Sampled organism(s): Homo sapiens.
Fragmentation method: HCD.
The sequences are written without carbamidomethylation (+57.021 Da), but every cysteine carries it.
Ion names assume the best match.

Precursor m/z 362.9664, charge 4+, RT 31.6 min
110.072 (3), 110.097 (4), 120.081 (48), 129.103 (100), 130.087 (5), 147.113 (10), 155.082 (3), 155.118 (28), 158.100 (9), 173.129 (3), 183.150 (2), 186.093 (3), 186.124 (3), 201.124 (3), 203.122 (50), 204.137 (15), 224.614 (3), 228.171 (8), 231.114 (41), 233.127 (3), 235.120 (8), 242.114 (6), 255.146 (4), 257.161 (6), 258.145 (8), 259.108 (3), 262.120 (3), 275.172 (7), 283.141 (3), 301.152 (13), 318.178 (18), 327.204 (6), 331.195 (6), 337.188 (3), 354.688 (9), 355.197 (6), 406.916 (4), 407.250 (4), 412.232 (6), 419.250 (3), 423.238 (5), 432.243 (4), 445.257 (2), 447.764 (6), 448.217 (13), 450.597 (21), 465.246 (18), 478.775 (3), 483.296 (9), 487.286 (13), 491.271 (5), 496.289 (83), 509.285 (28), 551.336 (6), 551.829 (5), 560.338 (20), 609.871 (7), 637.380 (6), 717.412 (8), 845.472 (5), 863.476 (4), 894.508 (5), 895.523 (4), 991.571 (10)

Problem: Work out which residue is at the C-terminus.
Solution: Lysine (K)

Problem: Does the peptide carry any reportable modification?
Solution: None.

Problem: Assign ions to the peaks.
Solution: [(147.113, "y1"), (275.172, "y2"), (412.232, "y3"), (509.285, "y4"), (255.146, "y4++"), (637.380, "y5"), (419.250, "y7++"), (447.764, "y8++"), (991.571, "y9"), (496.289, "y9++"), (331.195, "y9+++"), (560.338, "y10++"), (609.871, "y11++"), (406.916, "y11+++"), (450.597, "y12+++"), (231.114, "b2"), (129.103, "y1-H2O"), (130.087, "y1-NH3"), (257.161, "y2-H2O"), (258.145, "y2-NH3"), (491.271, "y4-H2O"), (487.286, "y9-H2O++"), (551.336, "y10-H2O++"), (551.829, "y10-NH3++"), (203.122, "a2"), (155.082, "PG internal"), (173.129, "SI-CO internal"), (201.124, "SI internal"), (228.171, "VK internal"), (235.120, "PH internal"), (242.114, "PGS internal"), (355.197, "PGSI internal"), (483.296, "PGSIK internal"), (110.072, "imm. H"), (407.250, "y11+++ M+1")]

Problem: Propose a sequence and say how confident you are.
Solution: VMVKPGSIKPHQK
Probability: 0.99

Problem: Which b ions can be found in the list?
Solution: b2.